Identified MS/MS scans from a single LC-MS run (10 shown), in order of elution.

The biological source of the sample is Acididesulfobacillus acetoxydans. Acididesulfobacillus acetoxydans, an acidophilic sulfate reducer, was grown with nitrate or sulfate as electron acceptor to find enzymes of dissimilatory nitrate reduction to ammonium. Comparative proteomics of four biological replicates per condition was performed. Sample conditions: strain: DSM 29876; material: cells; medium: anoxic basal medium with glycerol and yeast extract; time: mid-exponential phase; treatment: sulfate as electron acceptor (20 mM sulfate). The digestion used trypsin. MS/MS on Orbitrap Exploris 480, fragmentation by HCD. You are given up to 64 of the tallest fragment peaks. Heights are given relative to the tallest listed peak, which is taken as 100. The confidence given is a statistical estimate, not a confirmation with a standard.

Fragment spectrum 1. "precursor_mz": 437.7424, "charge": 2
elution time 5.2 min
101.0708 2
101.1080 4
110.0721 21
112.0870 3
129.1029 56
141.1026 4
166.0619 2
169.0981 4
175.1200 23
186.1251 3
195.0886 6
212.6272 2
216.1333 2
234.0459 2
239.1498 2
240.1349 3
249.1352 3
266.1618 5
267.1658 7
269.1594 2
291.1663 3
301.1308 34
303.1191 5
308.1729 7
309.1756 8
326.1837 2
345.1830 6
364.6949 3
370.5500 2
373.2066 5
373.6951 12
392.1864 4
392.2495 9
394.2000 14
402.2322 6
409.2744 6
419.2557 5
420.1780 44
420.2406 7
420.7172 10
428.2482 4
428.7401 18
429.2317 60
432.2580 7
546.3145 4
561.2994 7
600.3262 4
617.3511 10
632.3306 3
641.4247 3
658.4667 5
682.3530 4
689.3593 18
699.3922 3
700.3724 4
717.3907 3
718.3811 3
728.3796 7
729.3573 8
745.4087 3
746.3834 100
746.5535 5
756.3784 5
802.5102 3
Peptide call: KGGAEKER, probability 0.99
Explained intensity: 46% | Cleavages seen: 6 of 7
Fragment annotation:
101.1080,a1
112.0870,imm. R-NH3
169.0981,b2-NH3
175.1200,y1
186.1251,b2
345.1830,y6++
364.6949,y7-H2O++
373.6951,y7++
428.7401,prec-H2O++
429.2317,prec-NH3++
432.2580,y3
561.2994,y4
632.3306,y5
682.3530,b7-H2O
689.3593,y6
700.3724,b7
728.3796,y7-H2O
729.3573,y7-NH3
746.3834,y7

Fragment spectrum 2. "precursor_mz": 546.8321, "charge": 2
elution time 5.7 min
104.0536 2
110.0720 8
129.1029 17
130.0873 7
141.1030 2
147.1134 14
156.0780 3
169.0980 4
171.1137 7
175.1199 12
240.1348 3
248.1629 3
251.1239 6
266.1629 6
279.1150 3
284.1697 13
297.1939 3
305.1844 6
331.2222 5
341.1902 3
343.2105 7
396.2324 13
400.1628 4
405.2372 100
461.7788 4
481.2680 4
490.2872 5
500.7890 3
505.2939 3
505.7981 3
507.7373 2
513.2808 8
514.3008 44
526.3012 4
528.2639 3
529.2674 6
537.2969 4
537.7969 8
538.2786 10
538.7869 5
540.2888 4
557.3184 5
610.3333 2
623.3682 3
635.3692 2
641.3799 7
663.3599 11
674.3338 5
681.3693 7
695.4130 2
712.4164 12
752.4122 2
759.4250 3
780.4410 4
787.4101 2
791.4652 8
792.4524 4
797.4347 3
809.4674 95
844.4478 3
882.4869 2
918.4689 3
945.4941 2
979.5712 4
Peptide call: LGIPAKTQHK, probability 0.99
Explained intensity: 62% | Cleavages seen: 8 of 9
Fragment annotation:
110.0720,imm. H
129.1029,y1-H2O
130.0873,y1-NH3
141.1030,int(PA-CO)
147.1134,y1
169.0980,int(PA)
171.1137,b2
266.1629,y2-H2O
284.1697,y2
297.1939,int(PAK)
396.2324,y7-H2O++
405.2372,y7++
461.7788,y8++
490.2872,y9++
513.2808,y4
526.3012,int(PAKTQ)
623.3682,y5-H2O
641.3799,y5
663.3599,int(PAKTQH)
712.4164,y6
809.4674,y7
979.5712,y9

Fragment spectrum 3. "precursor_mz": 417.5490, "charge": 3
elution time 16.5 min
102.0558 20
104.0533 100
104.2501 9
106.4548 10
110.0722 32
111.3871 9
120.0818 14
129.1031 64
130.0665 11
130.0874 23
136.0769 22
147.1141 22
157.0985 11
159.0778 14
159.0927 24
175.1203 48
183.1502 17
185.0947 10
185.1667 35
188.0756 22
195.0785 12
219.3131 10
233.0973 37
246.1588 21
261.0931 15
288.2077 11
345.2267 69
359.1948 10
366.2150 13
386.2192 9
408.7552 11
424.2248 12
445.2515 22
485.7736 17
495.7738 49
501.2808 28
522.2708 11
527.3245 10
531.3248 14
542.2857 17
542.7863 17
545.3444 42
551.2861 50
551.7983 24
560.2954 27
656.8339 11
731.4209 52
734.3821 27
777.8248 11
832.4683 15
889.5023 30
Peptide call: METGTWERIK, probability 0.99
Explained intensity: 52% | Cleavages seen: 7 of 9
Fragment annotation:
102.0558,imm. E
104.0533,imm. M
129.1031,y1-H2O
130.0874,y1-NH3
147.1141,y1
159.0778,int(TG)
159.0927,imm. W
233.0973,a2
261.0931,b2
366.2150,y5++
445.2515,y7++
495.7738,y8++
527.3245,y4-H2O
545.3444,y4
551.2861,y9-H2O++
560.2954,y9++
731.4209,y5
832.4683,y6
889.5023,y7

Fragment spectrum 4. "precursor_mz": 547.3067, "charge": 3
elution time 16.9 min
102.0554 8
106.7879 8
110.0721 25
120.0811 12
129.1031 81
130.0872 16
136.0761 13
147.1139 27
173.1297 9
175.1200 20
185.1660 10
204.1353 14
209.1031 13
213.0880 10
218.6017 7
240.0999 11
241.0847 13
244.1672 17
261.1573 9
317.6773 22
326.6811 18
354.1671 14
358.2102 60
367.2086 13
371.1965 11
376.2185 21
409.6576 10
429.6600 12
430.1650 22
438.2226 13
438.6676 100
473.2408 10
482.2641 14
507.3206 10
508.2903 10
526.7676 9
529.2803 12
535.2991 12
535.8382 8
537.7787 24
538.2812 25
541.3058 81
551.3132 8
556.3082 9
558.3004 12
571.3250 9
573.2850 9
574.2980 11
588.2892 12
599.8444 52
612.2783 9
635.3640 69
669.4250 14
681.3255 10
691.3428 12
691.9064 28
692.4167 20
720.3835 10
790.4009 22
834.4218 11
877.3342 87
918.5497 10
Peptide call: QELAGEGGTKVVLPGGK, probability 0.99
Explained intensity: 40% | Cleavages seen: 8 of 16
Fragment annotation:
102.0554,imm. E
129.1031,y1-H2O
130.0872,y1-NH3
147.1139,y1
204.1353,y2
240.0999,b2-H2O
241.0847,b2-NH3
261.1573,y3
354.1671,b3-NH3
358.2102,y4
371.1965,b3
526.7676,b11-H2O++
541.3058,prec-H2O+++
599.8444,y13++
635.3640,y14++
669.4250,y7
691.9064,y15++

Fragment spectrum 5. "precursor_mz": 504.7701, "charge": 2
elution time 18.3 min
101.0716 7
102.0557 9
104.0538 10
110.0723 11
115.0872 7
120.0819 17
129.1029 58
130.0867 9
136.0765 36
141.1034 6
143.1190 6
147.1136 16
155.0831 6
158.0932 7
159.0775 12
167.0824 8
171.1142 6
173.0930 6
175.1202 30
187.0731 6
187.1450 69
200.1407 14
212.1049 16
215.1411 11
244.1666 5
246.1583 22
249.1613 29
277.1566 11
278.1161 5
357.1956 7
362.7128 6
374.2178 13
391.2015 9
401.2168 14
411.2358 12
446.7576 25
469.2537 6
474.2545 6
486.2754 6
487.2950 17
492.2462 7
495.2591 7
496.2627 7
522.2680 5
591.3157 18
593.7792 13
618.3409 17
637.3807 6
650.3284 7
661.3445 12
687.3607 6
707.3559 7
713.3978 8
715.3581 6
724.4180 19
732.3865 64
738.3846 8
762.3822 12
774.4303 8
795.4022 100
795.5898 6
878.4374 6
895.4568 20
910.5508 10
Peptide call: IYNMIAQR, probability 0.99
Explained intensity: 31% | Cleavages seen: 6 of 7
Fragment annotation:
101.0716,imm. Q
104.0538,imm. M
136.0765,imm. Y
158.0932,y1-NH3
175.1202,y1
249.1613,a2
277.1566,b2
357.1956,y3-NH3
374.2178,y3
391.2015,b3
487.2950,y4
496.2627,prec-NH3++
618.3409,y5
715.3581,y6-NH3
732.3865,y6
878.4374,y7-NH3
895.4568,y7
Probable second peptide in the scan: TIGFVETSR (2+), giving b2 215.1411, y4 492.2462, y5 591.3157, y6 738.3846, y7 795.4022

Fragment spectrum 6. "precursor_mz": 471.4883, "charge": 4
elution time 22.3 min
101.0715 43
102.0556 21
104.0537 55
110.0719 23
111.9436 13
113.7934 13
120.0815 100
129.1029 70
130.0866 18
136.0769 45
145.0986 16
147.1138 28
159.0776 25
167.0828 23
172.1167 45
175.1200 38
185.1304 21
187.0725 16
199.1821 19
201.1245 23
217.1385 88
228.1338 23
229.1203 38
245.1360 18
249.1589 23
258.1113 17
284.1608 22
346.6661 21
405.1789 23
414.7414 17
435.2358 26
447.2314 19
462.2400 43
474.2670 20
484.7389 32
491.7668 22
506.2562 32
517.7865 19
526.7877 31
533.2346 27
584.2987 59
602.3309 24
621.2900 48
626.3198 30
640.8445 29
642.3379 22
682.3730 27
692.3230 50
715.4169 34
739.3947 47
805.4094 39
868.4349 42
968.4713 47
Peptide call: AGFEQVPSVYIADGHHR, probability 0.99
Explained intensity: 37% | Cleavages seen: 9 of 16
Fragment annotation:
101.0715,a2
102.0556,imm. E
110.0719,imm. H
120.0815,imm. F
136.0769,imm. Y
175.1200,y1
284.1608,int(VPS)
346.6661,y6++
405.1789,b4
484.7389,y8++
506.2562,y4
533.2346,b5
621.2900,y5
626.3198,y11++
692.3230,y6
805.4094,y7
968.4713,y8

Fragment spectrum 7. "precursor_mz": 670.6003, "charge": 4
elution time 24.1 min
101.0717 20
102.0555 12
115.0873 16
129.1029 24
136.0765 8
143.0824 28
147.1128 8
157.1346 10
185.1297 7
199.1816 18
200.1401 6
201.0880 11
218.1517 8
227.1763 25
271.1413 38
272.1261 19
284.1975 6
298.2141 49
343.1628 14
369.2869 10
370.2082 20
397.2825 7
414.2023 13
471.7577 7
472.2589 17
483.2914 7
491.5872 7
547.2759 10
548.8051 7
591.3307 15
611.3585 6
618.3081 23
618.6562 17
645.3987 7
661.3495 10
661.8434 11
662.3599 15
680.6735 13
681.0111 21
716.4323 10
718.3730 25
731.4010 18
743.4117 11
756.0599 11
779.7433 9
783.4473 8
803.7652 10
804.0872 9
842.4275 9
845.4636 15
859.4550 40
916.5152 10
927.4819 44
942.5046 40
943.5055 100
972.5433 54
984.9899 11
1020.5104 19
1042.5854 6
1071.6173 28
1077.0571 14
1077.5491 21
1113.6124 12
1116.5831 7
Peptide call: AAEAAILADPETREAFAKYQEKEK, probability 0.90
Explained intensity: 36% | Cleavages seen: 10 of 23
Fragment annotation:
101.0717,imm. Q
102.0555,imm. E
115.0873,a2
129.1029,y1-H2O
136.0765,imm. Y
143.0824,b2
147.1128,y1
272.1261,b3
298.2141,int(AIL)
343.1628,b4
414.2023,b5
618.6562,y15+++
661.3495,y5
680.6735,y17+++
681.0111,y17+++ 13C
718.3730,y18+++
756.0599,y19+++
779.7433,y20+++
927.4819,y15++
984.9899,y16++
1020.5104,y17++
1077.0571,y18++

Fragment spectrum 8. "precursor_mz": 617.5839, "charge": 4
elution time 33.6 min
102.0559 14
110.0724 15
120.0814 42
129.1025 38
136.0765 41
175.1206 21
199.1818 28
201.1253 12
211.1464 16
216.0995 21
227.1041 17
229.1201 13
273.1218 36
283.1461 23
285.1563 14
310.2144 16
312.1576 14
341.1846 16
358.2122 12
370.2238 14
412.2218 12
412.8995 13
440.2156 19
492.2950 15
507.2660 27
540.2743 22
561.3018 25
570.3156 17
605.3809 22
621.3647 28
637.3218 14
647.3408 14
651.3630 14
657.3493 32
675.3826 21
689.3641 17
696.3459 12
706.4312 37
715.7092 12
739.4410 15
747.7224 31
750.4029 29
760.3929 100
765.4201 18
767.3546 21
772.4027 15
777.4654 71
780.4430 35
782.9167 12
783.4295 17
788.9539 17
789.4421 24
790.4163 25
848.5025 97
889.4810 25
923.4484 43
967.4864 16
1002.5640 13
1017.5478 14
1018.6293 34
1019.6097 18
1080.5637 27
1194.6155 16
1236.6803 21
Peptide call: LDPDVPLVVPEVNPEDIRWHK, probability 0.90
Explained intensity: 29% | Cleavages seen: 9 of 20
Fragment annotation:
102.0559,imm. E
110.0724,imm. H
129.1025,y1-H2O
201.1253,a2
229.1201,b2
310.2144,int(VPL)
312.1576,int(PDV)
370.2238,y5++
440.2156,int(PEVN)
507.2660,y12+++
540.2743,b5
621.3647,int(PDVPLV)
637.3218,b6
647.3408,y10++
739.4410,y5
750.4029,b7
760.3929,y12++
1080.5637,y8
1194.6155,y9
Probable second peptide in the scan: TNGLAATLAFVR (2+), giving y1 175.1206, b2 216.0995, b3 273.1218, y4 492.2950, y5 605.3809, y6 706.4312, y7 777.4654, y8 848.5025

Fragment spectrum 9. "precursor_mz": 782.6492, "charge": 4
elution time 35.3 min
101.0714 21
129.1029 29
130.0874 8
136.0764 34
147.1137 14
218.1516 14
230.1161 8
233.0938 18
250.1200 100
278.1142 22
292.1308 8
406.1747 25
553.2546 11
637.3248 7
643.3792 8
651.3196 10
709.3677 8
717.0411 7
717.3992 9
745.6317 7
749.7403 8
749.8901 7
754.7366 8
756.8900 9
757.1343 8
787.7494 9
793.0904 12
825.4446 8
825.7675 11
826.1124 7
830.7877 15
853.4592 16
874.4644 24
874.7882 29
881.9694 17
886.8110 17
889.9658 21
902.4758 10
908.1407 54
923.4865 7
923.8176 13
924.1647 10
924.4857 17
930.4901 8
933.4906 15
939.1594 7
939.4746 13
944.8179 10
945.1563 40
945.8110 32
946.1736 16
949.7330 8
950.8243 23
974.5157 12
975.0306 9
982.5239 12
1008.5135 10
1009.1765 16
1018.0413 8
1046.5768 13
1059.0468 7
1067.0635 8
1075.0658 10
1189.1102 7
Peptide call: NYQTMLDLNAGKGPVYM[+15.9949]RTEEAIANLAK, probability 0.85; NYQTM[+15.9949]LDLNAGKGPVYMRTEEAIANLAK, probability 0.05
Explained intensity: 49% | Cleavages seen: 12 of 27
Fragment annotation for the first candidate:
101.0714,imm. Q
129.1029,y1-H2O
130.0874,y1-NH3
136.0764,imm. Y
147.1137,y1
218.1516,y2
230.1161,int(QT)
250.1200,a2
278.1142,b2
292.1308,int(YQ)
406.1747,b3
717.0411,y20+++
754.7366,y21+++
793.0904,y22+++
830.7877,y23+++
874.4644,y24+++
889.9658,y16++
908.1407,y25+++
950.8243,y26+++
982.5239,y18++
1018.0413,y19++
1075.0658,y20++
1189.1102,y22++

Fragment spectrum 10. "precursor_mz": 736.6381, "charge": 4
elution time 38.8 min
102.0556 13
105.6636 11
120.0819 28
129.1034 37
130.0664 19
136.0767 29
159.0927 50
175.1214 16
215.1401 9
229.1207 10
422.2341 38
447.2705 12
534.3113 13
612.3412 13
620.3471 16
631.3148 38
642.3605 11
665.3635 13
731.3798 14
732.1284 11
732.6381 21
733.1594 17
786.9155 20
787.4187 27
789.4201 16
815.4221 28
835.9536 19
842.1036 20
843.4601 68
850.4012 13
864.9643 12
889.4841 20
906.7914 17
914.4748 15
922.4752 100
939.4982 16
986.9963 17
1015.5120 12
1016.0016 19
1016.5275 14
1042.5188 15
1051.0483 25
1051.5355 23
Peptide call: QRVDLVAREVYGADGVDWAPEAEAKAK, probability 0.90
Explained intensity: 53% | Cleavages seen: 9 of 26
Fragment annotation:
102.0556,imm. E
129.1034,y1-H2O
136.0767,imm. Y
159.0927,imm. W
229.1207,int(DL)
422.2341,y8++
534.3113,b9++
612.3412,b5
665.3635,b11++
732.1284,prec-H2O++++
786.9155,b14++
787.4187,b14++ 13C
815.4221,b15++
843.4601,y8
864.9643,b16++
922.4752,b17++
1015.5120,b18++
1042.5188,b19-NH3++